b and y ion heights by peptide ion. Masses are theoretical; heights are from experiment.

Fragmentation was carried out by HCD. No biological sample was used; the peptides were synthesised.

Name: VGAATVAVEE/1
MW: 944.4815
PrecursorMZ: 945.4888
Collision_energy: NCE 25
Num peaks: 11
277.103 6 y2
299.171 13 b4
376.171 6 y3
400.219 33 b5
447.209 10 y4
499.287 50 b6
546.277 14 y5
570.325 100 b7
647.325 10 y6
669.393 58 b8
798.436 39 b9

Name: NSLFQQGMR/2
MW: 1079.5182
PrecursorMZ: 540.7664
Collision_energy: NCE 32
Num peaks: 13
175.119 11 y1
202.082 27 b2
306.159 3 y2
315.166 27 b3
363.181 15 y3
383.687 5 y6²⁺
440.229 2 y7²⁺
462.235 1 b4
491.239 23 y4
619.298 44 y5
766.366 100 y6
879.451 33 y7
966.483 5 y8

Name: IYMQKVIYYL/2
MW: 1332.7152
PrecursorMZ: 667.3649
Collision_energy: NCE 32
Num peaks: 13
132.102 30 y1
277.155 79 b2
295.165 81 y2
408.195 11 b3
458.229 7 y3
536.254 13 b4
664.349 18 b5
763.417 100 b6
798.476 12 y6
876.501 43 b7
1039.564 38 b8
1057.575 18 y8
1220.638 5 y9

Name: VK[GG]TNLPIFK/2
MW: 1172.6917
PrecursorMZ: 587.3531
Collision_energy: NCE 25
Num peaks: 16
147.113 20 y1
294.181 16 y2
342.214 25 b2
384.224 5 b6²⁺
407.265 2 y3
443.261 6 b3
504.318 28 y4
537.819 31 y8²⁺
557.304 2 b4
617.402 6 y5
670.388 21 b5
731.445 13 y6
832.493 100 y7
880.525 16 b7
1027.594 12 b8
1074.631 5 y8

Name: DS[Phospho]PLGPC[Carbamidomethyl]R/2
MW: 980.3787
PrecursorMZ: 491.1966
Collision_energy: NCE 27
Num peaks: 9
175.119 6 y1
283.033 5 b2
335.150 1 y2
350.184 30 y6²⁺
432.202 26 y3
489.224 100 y4
493.169 2 b4
602.308 38 y5
699.361 13 y6